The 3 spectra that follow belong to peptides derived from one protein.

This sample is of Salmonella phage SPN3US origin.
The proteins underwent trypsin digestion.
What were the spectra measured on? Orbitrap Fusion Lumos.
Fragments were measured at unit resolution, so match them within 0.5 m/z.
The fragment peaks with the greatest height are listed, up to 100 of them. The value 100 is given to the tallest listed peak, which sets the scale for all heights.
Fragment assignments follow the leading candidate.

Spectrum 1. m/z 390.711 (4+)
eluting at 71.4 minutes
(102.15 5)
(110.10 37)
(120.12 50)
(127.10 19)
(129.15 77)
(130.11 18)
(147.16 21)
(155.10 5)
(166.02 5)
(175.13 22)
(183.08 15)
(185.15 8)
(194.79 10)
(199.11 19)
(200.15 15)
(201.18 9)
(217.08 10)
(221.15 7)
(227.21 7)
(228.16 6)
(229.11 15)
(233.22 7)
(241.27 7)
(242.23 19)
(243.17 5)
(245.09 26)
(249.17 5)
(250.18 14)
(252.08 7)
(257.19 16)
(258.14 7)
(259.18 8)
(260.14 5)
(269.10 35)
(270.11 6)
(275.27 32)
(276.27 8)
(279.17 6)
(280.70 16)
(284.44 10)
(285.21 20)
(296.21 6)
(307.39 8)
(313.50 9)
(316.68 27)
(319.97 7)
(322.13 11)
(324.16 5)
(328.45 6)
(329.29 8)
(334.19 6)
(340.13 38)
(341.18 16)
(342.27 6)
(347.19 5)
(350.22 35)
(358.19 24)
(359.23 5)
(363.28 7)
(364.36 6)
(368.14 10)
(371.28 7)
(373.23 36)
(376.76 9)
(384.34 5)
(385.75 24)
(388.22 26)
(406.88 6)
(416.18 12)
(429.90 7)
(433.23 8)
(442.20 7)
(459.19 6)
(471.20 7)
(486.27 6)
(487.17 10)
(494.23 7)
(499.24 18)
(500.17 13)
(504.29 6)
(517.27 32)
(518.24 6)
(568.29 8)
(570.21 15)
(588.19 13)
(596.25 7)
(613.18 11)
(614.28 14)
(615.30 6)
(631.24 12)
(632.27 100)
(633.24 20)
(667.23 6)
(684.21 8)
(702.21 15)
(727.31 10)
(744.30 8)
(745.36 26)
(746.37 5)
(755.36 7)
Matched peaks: 110.10 is immonium H; 120.12 is immonium F; 147.16 is y1; 175.13 is a2; 275.27 is y2; 316.68 is y5^2; 340.13 is b3; 373.23 is y6^2; 388.22 is y3; 487.17 is b4; 499.24 is y4-H2O; 517.27 is y4; 518.24 is y4 iso1; 570.21 is b5-H2O; 588.19 is b5; 614.28 is y5-H2O; 632.27 is y5; 633.24 is y5 iso1; 684.21 is b6-H2O; 702.21 is b6; 745.36 is y6; 746.37 is y6 iso1
Match: AMHFTNLLDELKK
How sure: near certain
Lower-ranked matches: n/a

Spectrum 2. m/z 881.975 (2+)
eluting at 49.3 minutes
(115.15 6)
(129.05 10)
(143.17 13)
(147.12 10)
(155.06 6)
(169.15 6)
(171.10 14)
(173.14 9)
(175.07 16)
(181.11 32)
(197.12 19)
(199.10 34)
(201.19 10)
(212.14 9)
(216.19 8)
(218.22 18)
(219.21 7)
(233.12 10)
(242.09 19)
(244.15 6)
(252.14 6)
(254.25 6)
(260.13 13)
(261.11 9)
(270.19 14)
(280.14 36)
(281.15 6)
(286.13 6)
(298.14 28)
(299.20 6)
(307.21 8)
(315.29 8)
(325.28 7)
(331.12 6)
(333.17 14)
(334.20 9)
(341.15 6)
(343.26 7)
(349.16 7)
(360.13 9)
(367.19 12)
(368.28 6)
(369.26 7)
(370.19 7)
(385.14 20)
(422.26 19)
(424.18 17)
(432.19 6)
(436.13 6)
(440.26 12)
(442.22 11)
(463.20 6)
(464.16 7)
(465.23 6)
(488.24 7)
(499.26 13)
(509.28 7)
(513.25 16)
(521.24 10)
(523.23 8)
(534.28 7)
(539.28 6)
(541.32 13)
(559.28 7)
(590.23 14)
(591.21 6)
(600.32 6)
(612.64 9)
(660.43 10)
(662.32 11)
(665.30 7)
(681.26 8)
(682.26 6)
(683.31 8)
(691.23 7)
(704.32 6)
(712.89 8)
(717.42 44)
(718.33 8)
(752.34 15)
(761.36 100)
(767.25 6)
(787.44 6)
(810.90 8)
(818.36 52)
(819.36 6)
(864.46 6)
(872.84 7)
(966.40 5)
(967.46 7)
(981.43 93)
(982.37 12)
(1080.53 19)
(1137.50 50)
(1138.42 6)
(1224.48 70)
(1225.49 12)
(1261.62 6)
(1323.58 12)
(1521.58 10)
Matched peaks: 115.15 is a2; 175.07 is y1; 242.09 is b3; 360.13 is y2; 422.26 is b5-H2O; 440.26 is b5; 488.24 is y3; 521.24 is b6-H2O; 539.28 is b6; 559.28 is y4; 660.43 is y5; 662.32 is y12^2; 665.30 is b8-H2O; 683.31 is b8; 712.89 is y13^2; 717.42 is y6; 718.33 is y6 iso1; 752.34 is y14-H2O^2; 761.36 is y14^2; 810.90 is y15^2; 818.36 is y7; 819.36 is y7 iso1; 981.43 is y8; 982.37 is y8 iso1; 1080.53 is y9; 1137.50 is y10; 1138.42 is y10 iso1; 1224.48 is y11; 1225.49 is y11 iso1; 1323.58 is y12
Match: AAVPTVSGVYTGTAQK[Carbamidomethyl]R
How sure: very likely
Lower-ranked matches: n/a

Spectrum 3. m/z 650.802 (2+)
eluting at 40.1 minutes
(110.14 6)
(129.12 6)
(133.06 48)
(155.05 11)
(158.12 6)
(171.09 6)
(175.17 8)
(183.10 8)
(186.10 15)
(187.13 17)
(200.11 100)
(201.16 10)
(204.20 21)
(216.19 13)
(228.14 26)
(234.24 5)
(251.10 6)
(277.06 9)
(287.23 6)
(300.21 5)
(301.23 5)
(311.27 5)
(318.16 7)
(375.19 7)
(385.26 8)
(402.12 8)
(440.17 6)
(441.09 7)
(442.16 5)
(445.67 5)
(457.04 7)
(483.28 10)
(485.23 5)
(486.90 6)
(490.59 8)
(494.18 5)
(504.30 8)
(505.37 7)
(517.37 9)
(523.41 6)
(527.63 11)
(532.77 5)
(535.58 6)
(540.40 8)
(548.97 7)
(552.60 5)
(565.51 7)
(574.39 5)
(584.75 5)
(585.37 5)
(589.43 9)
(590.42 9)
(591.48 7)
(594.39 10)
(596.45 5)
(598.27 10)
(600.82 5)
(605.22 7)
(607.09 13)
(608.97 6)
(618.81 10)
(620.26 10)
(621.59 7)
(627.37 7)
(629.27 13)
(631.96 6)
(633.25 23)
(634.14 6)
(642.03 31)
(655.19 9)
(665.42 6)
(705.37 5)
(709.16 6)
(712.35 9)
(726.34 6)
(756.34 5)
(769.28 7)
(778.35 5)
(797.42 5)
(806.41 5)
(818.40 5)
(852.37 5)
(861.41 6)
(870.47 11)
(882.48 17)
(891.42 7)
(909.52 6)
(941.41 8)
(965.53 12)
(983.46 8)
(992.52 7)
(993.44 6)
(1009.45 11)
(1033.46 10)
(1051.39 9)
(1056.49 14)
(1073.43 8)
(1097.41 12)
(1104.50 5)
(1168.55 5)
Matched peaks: 110.14 is immonium H; 133.06 is y1; 186.10 is y2-H2O; 187.13 is y2-NH3; 200.11 is a2; 204.20 is y2; 228.14 is b2; 300.21 is y3-H2O; 318.16 is y3; 375.19 is b3; 402.12 is y4-NH3; 504.30 is b4; 589.43 is y6; 642.03 is parent-H2O^2; 712.35 is b6; 726.34 is y7; 769.28 is b7; 797.42 is y8; 882.48 is b8; 965.53 is b9-H2O; 983.46 is b9; 1056.49 is y10-NH3; 1073.43 is y10; 1097.41 is b10
Match: NIM[Oxidation]EAHGLTNAN
How sure: near certain
Lower-ranked matches: n/a

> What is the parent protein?
Uncharacterized protein (SPN3US_0022, G5DEB5).

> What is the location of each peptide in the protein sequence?
AMHFTNLLDELKK (60-72), NIMEAHGLTNAN (150-161), AAVPTVSGVYTGTAQKR (466-482).

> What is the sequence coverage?
7%, that is 42 of 617 residues.